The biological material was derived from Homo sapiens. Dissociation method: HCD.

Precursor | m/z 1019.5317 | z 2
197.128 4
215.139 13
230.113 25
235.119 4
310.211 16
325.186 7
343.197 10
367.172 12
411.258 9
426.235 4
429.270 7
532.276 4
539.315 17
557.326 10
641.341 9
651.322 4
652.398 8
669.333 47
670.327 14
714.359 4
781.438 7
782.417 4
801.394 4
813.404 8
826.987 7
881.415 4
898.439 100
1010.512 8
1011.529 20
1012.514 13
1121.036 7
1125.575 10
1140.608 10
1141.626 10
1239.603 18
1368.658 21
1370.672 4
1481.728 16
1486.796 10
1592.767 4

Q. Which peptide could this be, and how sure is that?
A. LTITQLENNIPSSFLHPN (confidence 99%)

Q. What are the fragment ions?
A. y8+ = 898.439; internal PSSFLH = 669.333; y2+ = 230.113; y12+ = 1368.658; y9+ = 1011.529; y11+ = 1239.603; b5-H2O+ = 539.315; b3-H2O+ = 310.211; y13+ = 1481.728; b2+ = 215.139; y3+ = 367.172; b10+ = 1140.608; y10+ = 1125.575; internal ITQ = 343.197; b5+ = 557.326; b4-H2O+ = 411.258; p-H2O++ = 1010.512; b6-H2O+ = 652.398; internal NIP = 325.186; b7-H2O+ = 781.438; b4+ = 429.270; b2-H2O+ = 197.128; y6+ = 714.359; internal HP = 235.119; y7+ = 801.394; b7-NH3+ = 782.417; y14-NH3+ = 1592.767; internal PSSFL = 532.276; y8-NH3+ = 881.415

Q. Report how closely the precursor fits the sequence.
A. Computed m/z 1019.5338, giving -2.1 ppm error.

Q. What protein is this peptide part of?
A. Nucleosome-remodeling factor subunit BPTF (BPTF, Q12830), residues 908 to 925.

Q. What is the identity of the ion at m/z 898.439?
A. m/z: 898.439 | Ion: y8+ | Description: the last 8 residues (PSSFLHPN), charge 1+